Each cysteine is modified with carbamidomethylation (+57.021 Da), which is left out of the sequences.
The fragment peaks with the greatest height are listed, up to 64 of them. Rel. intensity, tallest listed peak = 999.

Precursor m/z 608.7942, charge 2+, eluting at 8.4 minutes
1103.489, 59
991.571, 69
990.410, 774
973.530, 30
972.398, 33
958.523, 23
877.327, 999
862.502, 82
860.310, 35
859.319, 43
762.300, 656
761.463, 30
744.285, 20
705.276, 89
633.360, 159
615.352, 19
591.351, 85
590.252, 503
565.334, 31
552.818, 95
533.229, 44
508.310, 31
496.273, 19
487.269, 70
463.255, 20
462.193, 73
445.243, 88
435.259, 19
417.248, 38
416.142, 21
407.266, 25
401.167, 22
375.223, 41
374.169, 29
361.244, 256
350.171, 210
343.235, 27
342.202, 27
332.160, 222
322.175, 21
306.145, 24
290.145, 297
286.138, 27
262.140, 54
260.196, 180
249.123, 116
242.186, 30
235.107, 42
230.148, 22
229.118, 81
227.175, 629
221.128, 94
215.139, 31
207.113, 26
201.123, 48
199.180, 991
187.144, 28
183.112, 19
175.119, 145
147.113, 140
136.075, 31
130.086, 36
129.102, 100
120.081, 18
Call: LLIDGDGAGDDR, confident, 99%
Elemental formula: C49H81N15O21; Calculated mass: 1215.5731 Da; Error: +0.6 ppm; Share of listed intensity explained: 67%; Cleavages seen: 10 of 11; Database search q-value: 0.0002; Observed mass: 1215.574 Da
What each peak is: 175.119 -> y(1), 199.180 -> a(2), 201.123 -> ID-28 internal, 227.175 -> b(2), 229.118 -> ID internal, 286.138 -> IDG internal, 290.145 -> y(2), 342.202 -> LID internal, 401.167 -> IDGD internal, 462.193 -> y(4), 533.229 -> y(5), 590.252 -> y(6), 705.276 -> y(7), 744.285 -> y(8)-18, 762.300 -> y(8), 859.319 -> y(9)-18, 877.327 -> y(9), 972.398 -> y(10)-18, 990.410 -> y(10), 1103.489 -> y(11)

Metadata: Digestion protease: trypsin. Tandem mass spectra were obtained on Orbitrap Fusion Lumos.